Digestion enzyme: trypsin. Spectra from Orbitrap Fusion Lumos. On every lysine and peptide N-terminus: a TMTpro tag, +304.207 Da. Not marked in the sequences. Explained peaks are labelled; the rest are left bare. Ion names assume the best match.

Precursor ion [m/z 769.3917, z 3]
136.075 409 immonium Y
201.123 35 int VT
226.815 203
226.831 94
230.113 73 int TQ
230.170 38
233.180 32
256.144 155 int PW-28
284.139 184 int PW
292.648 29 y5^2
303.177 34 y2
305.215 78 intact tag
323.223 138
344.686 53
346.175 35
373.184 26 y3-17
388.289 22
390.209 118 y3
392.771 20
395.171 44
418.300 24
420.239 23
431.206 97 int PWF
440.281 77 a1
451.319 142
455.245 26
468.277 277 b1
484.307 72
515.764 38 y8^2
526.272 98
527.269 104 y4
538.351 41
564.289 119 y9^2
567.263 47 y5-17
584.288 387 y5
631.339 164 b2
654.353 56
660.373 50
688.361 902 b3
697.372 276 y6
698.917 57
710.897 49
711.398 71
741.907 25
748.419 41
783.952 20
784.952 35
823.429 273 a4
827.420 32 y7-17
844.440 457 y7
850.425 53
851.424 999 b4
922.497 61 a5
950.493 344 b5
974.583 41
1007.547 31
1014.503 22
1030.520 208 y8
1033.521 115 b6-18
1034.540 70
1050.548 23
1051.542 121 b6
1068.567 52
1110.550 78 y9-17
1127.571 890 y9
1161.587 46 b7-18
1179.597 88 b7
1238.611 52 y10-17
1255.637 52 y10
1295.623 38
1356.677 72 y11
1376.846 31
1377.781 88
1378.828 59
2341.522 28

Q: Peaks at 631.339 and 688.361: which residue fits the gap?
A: Here the gap is 57.022, a match for glycine (G) with its residue mass of 57.021.

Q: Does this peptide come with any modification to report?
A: Nope.

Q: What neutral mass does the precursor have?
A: Subtract 1.00728 from the m/z and multiply the result by 3: 2305.153 Da.

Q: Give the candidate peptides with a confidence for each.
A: YYGYVTQPWFIGHSQR [very strong]

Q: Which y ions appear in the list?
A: y2, y3, y4, y5, y6, y7, y8, y9, y10 and y11.

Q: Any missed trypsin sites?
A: No, none.